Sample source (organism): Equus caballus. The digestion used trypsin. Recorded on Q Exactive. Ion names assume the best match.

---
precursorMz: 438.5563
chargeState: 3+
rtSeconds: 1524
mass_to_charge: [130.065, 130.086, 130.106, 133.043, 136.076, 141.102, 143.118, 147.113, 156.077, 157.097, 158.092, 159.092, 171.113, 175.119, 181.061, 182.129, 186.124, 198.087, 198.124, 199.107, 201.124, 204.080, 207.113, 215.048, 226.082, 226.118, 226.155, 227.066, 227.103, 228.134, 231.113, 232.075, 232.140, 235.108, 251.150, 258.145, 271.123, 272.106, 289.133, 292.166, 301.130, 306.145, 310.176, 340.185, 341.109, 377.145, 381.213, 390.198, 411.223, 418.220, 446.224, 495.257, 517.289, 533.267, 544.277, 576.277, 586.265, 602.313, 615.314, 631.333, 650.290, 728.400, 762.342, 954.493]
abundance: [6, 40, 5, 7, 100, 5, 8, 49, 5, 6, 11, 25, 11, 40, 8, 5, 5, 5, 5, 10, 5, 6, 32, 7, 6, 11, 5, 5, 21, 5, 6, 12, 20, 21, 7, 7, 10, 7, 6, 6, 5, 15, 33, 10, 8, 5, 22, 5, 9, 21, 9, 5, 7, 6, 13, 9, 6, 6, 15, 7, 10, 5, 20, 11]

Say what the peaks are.
y1-NH3 = 130.09 | imm C(cam) = 133.04 | imm Y = 136.08 | y1 = 147.11 | a2 = 204.08 | b2 = 232.08 | y2-H2O = 292.17 | internal AYA = 306.15 | y2 = 310.18 | internal PEI = 340.19 | y3 = 381.21 | internal PEIA = 411.22 | y4 = 544.28 | b5 = 586.27 | y5 = 615.31 | y6 = 728.40 | y8 = 954.49

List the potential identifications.
AC[Carbamidomethyl]KPEIAYAYK
Conf.: 0.99
Runners-up: none in contention

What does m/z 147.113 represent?
Peak m/z 147.113 -> y1: the last residue (K), charge 1+.